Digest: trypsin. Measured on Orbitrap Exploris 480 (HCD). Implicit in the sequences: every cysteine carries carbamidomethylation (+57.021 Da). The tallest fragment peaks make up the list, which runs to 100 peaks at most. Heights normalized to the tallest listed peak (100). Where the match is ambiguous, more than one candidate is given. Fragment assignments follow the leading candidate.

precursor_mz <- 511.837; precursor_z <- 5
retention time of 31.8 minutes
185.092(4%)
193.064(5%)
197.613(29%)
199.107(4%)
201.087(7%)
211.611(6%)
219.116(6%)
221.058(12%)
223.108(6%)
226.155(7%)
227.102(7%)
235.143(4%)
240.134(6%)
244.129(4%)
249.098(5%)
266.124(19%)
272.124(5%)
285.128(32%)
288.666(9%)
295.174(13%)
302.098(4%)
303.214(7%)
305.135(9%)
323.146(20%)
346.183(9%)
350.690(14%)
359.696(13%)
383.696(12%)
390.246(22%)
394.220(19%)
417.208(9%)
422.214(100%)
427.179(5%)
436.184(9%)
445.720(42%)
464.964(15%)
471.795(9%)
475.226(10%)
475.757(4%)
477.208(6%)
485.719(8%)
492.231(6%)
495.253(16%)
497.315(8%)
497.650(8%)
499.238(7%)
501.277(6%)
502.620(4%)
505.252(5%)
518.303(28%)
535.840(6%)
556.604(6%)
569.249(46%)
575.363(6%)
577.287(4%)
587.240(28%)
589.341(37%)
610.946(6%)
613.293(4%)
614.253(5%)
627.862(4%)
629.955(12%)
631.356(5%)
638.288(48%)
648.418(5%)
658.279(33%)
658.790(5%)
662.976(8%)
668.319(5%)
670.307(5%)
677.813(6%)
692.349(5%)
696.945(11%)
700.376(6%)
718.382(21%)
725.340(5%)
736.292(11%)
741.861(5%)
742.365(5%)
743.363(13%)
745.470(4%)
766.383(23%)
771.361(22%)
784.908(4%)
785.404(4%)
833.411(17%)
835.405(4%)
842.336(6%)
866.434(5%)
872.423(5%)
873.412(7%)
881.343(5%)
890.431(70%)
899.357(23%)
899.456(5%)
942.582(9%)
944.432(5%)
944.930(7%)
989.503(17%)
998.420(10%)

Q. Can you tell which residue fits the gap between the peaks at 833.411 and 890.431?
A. A residue mass of 57.021, that of glycine (G), matches the observed gap of 57.020.

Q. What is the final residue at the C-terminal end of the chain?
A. Arginine, symbol R.

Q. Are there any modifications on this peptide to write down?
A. Yes. Modification entry: oxidation on M5 and dioxidation on M8.

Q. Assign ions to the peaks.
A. 303.214: y2 +KR, 390.246: y3 +S, 518.303: y4 +Q, 589.341: y5 +A, 295.174: y5^2, 718.382: y6 +E, 359.696: y6^2, 240.134: y6^3, 833.411: y7 +D, 417.208: y7^2, 890.431: y8 +G, 445.720: y8^2, 989.503: y9 +V, 495.253: y9^2, 677.813: y12^2 +DSY, 741.861: y13^2 +K, 556.604: y15^3 +GQ, 610.946: y16^3 +M[+31.9898], 944.432: y17^2 +G, 629.955: y17^3, 662.976: y18^3 +V, 266.124: b2 +HQ, 323.146: b3 +G, 422.214: b4 +V, 211.611: b4^2, 569.249: b5 +M[+15.9949], 285.128: b5^2, 668.319: b6 +V, 725.340: b7 +G, 658.790: b12^2, 501.277: y4-NH3, 700.376: y6-H2O, 350.690: y6-H2O^2, 872.423: y8-H2O, 873.412: y8-NH3, 249.098: b2-NH3, 305.135: b3-H2O, 505.252: b5-CH4SO, 394.220: a4, 193.064: int(GM[+31.9898]-CO), 201.087: int(EA), 221.058: int(GM[+31.9898]), 244.129: int(KD), 272.124: int(VGD), 302.098: int(GDE), 742.365: y13^2 M+1, 944.930: y17^2 M+1

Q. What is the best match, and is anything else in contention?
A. HQGVM[+15.9949]VGM[+31.9898]GQKDSYVGDEAQSKR 0.85; or something unlisted 0.15

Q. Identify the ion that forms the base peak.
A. m/z 422.214 is b4: the first 4 residues (HQGV), charge 1+.

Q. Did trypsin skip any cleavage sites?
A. The count is 2, after K11 and K22.

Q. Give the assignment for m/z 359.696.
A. The peak at m/z 359.696 is y6^2: the last 6 residues (EAQSKR), charge 2+.